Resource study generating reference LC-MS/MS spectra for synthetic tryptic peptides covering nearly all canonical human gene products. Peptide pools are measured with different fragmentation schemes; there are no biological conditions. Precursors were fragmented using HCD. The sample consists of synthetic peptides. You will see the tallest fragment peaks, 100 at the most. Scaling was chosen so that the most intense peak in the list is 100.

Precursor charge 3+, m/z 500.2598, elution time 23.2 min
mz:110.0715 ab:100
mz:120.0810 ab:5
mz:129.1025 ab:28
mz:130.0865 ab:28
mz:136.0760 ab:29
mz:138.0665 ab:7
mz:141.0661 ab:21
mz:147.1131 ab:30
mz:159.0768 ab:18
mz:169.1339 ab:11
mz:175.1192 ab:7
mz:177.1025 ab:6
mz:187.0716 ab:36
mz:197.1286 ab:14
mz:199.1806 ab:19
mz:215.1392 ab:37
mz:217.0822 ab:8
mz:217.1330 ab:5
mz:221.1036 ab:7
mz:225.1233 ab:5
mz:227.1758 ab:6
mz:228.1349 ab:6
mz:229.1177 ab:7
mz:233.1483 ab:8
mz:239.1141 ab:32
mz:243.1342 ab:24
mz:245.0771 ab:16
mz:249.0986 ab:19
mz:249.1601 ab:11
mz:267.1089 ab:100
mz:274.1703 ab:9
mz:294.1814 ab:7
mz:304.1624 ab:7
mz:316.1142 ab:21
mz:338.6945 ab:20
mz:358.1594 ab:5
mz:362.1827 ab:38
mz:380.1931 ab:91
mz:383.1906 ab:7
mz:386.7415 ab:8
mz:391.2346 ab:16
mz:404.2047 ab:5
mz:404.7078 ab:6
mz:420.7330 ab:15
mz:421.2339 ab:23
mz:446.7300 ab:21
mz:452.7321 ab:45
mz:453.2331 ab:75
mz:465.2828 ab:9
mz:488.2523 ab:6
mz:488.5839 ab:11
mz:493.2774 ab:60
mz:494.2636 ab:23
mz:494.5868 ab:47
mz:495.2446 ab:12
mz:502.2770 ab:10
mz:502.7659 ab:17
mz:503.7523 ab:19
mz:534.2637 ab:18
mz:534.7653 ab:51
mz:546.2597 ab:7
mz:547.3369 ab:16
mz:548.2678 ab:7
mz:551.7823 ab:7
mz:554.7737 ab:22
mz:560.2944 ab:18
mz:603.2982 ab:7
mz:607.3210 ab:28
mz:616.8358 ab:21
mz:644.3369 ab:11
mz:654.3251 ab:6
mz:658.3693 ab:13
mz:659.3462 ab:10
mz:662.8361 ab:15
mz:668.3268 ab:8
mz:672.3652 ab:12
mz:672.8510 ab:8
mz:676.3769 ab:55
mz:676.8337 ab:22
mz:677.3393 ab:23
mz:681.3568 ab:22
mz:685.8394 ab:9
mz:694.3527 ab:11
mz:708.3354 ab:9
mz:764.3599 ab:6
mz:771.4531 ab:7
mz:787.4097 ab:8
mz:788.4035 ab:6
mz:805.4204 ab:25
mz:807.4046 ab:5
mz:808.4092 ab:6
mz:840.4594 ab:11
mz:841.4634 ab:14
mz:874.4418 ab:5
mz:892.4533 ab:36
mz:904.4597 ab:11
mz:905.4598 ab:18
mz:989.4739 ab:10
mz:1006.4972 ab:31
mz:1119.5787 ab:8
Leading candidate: HEIINSEERPFK
Probability correct: 99%
PTMs: none
Chemical formula: C66H103N19O21
Mass error: -0.0 ppm
Observed mass: 1497.758 Da
Order not fixed by the main ion series: none
Peaks accounted for:
ion	m/z
immonium H	110.0715
immonium F	120.0810
y1-H2O+	129.1025
y1-NH3+	130.0865
y1+	147.1131
internal II-CO	199.1806
internal EI-CO	215.1392
internal SE	217.0822
internal EI-H2O	225.1233
internal II	227.1758
internal IN	228.1349
a2+	239.1141
internal EI	243.1342
b2-H2O+	249.0986
b2+	267.1089
y4++	274.1703
y2+	294.1814
b5++	304.1624
y5++	338.6945
b3-H2O+	362.1827
b3+	380.1931
y3+	391.2346
y7++	446.7300
a4+	465.2828
b4+	493.2774
parent-NH3+++	494.5868
y8++	503.7523
b9-NH3++	546.2597
y4+	547.3369
y9-NH3++	551.7823
b9++	554.7737
y9++	560.2944
b10++	603.2982
b5+	607.3210
y10++	616.8358
y5-H2O+	658.3693
y5-NH3+	659.3462
b11-NH3++	668.3268
y5+	676.3769
b11++	676.8337
b11++ isotope	677.3393
y11++	681.3568
b6+	694.3527
y6-H2O+	787.4097
y6+	805.4204
y7-H2O+	874.4418
y7+	892.4533
y8-NH3+	989.4739
y8+	1006.4972
y9+	1119.5787